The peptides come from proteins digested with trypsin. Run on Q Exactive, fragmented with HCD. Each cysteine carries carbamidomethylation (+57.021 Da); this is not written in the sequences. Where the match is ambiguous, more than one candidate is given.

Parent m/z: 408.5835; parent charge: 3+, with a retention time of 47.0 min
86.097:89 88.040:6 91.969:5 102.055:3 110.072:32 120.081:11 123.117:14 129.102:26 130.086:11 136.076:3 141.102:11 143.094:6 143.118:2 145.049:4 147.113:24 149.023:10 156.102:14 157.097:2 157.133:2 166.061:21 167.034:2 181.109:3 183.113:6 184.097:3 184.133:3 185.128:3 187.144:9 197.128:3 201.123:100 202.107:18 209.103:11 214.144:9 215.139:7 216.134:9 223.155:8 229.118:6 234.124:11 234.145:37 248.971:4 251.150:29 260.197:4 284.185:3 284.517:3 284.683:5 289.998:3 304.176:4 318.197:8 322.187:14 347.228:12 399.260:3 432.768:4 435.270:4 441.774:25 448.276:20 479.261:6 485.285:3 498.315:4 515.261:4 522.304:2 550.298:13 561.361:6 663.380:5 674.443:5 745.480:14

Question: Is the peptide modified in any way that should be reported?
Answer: Nope.

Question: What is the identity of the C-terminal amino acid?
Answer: It is lysine (K).

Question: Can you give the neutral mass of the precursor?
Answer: Multiplying (m/z − 1.00728) by 3 gives a neutral mass of 1222.729 Da.

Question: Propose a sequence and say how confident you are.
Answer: DIIHALLTLSK - confident

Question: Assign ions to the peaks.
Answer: y1 (147.113) | y2 (234.145) | y3 (347.228) | y4 (448.276) | y5 (561.361) | y6 (674.443) | y7 (745.480) | y8 2+ (441.774) | y9 2+ (498.315) | b2 (229.118) | b4 (479.261) | b5 (550.298) | b6 (663.380) | y1-H2O (129.102) | y1-NH3 (130.086) | y2-H2O (216.134) | y8-H2O 2+ (432.768) | a1 (88.040) | a2 (201.123) | a5 (522.304) | AL-CO internal (157.133) | HA-CO internal (181.109) | AL internal (185.128) | LT-CO internal (187.144) | LT-H2O internal (197.128) | HA internal (209.103) | LT internal (215.139) | IH-CO internal (223.155) | IH internal (251.150) | IHA internal (322.187) | ALLT internal (399.260) | IIHA internal (435.270) | imm(L/I) (86.097) | imm(H) (110.072)

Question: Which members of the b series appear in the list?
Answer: b2, b4, b5 and b6.

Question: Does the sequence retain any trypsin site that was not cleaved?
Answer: Count: 0.

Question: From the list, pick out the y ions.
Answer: y1, y2, y3, y4, y5, y6, y7, y8 and y9.